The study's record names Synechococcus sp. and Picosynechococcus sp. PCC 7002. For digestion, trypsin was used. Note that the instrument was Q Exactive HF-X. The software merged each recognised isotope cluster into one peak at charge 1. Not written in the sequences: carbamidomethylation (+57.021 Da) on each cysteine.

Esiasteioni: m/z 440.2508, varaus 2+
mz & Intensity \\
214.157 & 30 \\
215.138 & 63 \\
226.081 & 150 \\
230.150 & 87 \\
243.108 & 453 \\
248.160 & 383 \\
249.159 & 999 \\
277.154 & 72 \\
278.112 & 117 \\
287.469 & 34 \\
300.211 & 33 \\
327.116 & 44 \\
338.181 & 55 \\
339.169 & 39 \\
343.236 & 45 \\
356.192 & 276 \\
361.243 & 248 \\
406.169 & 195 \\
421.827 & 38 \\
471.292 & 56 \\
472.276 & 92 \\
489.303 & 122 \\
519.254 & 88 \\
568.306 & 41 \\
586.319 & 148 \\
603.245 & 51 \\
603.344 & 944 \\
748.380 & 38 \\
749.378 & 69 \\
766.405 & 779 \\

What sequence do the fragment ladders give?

Precursor neutral mass is 878.487 Da (m/z 440.2508, charge state 2+).

y ladder, read from the C-terminal end, beginning with water plus a proton (19.018):
y2 248.160: +229.142 = a gap that fits K + T (order open)
y3 361.243: +113.083 = L/I
y4 489.303: +128.060 = Q
y5 603.344: +114.041 = N
y6 766.405: +163.061 = Y
Intact peptide (MH+) less the final y ion: 113.09 = L/I

b-ion series, N-terminus onward, starting at 1.007 (a proton):
b2 277.154: +276.147 = a gap that fits L/I + Y (order open)
b4 519.254: +242.100 = a gap that fits N + Q (order open)
Remainder from the last b ion to MH+ minus water: 342.23 = a gap (residues unknown)

Combined: LYNQL[gap 229.142]. These steps give only the mass of each gap. L stands for leucine or isoleucine, which have the same mass.

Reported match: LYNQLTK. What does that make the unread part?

TK weighs 229.143, for the gap of 229.142.
The peptide's calculated mass is 878.486 Da.

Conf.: 0.99
Marked peaks: a2+ at 249.159 | y5+ at 603.344 | y6+ at 766.405 | int. NQ at 243.108 | y2+ at 248.160 | int. NQL at 356.192 | y3+ at 361.243 | int. YNQ at 406.169 | y5-NH3+ at 586.319 | y4+ at 489.303 | int. YN at 278.112 | y4-NH3+ at 472.276 | b4+ at 519.254 | y2-H2O+ at 230.150 | b2+ at 277.154 | y6-NH3+ at 749.378 | int. LT at 215.138 | y4-H2O+ at 471.292 | y3-H2O+ at 343.236